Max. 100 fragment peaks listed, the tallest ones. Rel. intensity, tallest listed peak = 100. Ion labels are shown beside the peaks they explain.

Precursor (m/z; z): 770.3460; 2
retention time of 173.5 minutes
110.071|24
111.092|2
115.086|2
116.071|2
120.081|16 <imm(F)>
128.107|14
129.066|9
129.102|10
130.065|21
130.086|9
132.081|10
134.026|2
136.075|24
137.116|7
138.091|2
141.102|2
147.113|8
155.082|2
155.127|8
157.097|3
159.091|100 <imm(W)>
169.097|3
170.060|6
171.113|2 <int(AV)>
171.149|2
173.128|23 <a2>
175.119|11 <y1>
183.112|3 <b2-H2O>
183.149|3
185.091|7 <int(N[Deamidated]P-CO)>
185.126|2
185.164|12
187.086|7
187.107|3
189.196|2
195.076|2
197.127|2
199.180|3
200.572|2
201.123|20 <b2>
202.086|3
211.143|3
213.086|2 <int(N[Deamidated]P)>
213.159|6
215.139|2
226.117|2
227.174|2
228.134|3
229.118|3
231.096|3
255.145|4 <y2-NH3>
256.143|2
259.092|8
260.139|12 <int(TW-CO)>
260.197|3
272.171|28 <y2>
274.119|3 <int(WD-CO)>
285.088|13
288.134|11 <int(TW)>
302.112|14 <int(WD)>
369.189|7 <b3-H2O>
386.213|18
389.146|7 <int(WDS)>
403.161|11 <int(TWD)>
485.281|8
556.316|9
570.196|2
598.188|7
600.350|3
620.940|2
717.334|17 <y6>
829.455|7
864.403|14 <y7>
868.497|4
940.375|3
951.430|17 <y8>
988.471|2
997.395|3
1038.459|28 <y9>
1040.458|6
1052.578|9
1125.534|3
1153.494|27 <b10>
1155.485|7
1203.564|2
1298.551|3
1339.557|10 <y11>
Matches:
  VTWDSSFC[Carbamidomethyl]AVN[Deamidated]PR (confidence 99%)
PTMs: carbamidomethylation on C8 and deamidation on N11
Elemental formula: C67H98N18O22S
Precursor error: -3.2 ppm
Intensity explained: 52%
Protein match: Coronin-1C (CORO1C, Q9ULV4)
Residues: 32-44
Species: Homo sapiens

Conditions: Organism: Homo sapiens. Conditions of this sample: method: SILAC spike-in standard, Q Exactive LC-MS/MS. Proteins were proteolysed with trypsin. The method of fragmentation was HCD.